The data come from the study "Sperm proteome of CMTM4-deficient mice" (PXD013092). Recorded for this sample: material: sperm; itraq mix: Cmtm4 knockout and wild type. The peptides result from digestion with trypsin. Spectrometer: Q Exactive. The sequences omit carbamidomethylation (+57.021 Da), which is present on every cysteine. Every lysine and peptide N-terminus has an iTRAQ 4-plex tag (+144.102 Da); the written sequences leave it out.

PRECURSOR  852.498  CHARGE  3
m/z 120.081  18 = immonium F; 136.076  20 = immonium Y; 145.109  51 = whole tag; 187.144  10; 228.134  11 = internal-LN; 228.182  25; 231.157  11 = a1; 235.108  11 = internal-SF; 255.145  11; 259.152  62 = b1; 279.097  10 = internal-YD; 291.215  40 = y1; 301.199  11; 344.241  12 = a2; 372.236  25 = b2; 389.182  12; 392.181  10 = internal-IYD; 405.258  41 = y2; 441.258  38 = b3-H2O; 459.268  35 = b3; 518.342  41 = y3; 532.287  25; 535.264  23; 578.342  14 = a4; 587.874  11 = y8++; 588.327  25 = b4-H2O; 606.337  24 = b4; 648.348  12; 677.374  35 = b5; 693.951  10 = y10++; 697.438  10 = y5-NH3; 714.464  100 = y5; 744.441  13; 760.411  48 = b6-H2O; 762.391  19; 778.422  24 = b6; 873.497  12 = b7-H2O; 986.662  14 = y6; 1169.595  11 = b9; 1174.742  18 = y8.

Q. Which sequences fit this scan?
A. NLSFATIYDVLSTKPVLNK
Match confidence: 99%

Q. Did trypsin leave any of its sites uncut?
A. Missed cleavages: none.

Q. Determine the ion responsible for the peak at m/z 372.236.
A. That peak, m/z 372.236, is b2: the first 2 residues (NL), charge 1+.

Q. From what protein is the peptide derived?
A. Acid ceramidase (Asah1, Q9WV54), residues 347 to 365.

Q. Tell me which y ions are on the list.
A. y1, y2, y3, y5, y6, y8 and y10.